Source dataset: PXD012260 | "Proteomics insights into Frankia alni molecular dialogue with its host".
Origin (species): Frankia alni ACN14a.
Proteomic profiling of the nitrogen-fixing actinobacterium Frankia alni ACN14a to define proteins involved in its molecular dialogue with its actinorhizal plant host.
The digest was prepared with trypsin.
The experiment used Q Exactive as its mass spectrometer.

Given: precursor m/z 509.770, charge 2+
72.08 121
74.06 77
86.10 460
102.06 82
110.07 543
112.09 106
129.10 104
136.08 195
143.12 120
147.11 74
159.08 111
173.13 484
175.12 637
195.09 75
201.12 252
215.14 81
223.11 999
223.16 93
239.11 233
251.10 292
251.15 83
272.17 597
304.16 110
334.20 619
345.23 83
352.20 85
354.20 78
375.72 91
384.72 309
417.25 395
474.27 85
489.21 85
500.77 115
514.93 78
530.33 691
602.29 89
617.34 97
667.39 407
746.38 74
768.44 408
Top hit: SYTHIIER (high)
Modified residues: none | Chemical formula: C45H71N13O14 | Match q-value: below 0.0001 | Protein: Bifunctional protein FolD 1 (folD1, Q0RNE2) | Location: 46-53 | Protein's organism: Frankia alni | Neutral mass: 1017.525 Da
Fragment assignments: [(74.06, "imm. T"), (86.10, "imm. L/I"), (102.06, "imm. E"), (110.07, "imm. H"), (112.09, "imm. R-NH3"), (136.08, "imm. Y"), (175.12, "y1"), (223.11, "a2"), (223.16, "internal HI-CO"), (239.11, "internal TH"), (251.10, "b2"), (251.15, "internal HI"), (304.16, "y2"), (334.20, "y5^2"), (352.20, "internal THI"), (375.72, "y6-H2O^2"), (384.72, "y6^2"), (417.25, "y3"), (489.21, "b4"), (500.77, "precursor-H2O^2"), (530.33, "y4"), (602.29, "b5"), (667.39, "y5"), (768.44, "y6")]